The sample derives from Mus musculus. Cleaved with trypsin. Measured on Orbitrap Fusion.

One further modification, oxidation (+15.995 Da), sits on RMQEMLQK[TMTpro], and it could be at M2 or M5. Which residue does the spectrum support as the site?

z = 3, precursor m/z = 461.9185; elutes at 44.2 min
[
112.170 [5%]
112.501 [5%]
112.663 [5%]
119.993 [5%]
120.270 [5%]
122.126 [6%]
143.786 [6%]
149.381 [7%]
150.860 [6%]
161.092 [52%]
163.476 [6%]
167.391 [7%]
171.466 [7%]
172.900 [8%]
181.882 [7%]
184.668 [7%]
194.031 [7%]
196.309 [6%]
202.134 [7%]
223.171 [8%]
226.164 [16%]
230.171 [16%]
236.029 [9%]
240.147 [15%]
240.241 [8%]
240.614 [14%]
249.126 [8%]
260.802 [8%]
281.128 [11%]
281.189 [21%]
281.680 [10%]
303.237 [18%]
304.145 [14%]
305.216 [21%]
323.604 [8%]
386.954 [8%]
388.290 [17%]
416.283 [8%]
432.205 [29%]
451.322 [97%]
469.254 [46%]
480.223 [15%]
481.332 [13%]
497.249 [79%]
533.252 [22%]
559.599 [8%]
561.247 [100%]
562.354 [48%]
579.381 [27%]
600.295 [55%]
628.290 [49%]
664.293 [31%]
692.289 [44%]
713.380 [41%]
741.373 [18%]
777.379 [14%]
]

The site of modification is M2; the peptide is RM[Oxidation]QEMLQK[TMTpro]. Placement on M2 fits b2 at 304.145, b3 at 432.205 and b4 at 561.247; placement on M5 does not.

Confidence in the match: 99%
Labelled peaks: y1 2+ (226.164), b2-CH4SO (240.147), b4 2+ (281.128), y2-NH3 2+ (281.680), b2 (304.145), whole tag (305.216), b3 (432.205), y1 (451.322), b4-CH4SO (497.249), a4 (533.252), b4 (561.247), y2-NH3 (562.354), y2 (579.381), b5-CH4SO (628.290), a5 (664.293), b5 (692.289), b6-CH4SO (741.373)